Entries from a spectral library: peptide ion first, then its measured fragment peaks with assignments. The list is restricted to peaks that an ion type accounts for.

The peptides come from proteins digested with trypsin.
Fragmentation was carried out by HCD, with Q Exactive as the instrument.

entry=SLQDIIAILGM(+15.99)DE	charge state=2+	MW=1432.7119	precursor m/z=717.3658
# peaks
101.072/17 [imm(Q)]
102.056/20 [imm(E)]
148.061/21 [y1]
173.129/17 [a2]
201.124/80 [b2]
263.088/31 [y2]
318.149/26 [LGM(+15.99) internal]
357.179/29 [LQD internal]
410.125/19 [y3]
433.177/31 [LGM(+15.99)D internal]
444.211/49 [b4]
467.146/56 [y4]
516.231/17 [y5-CH4SO]
539.283/20 [b5-H2O]
557.295/46 [b5]
580.231/100 [y5]
652.368/21 [b6-H2O]
764.353/26 [y7]
Estimated probability: 0.99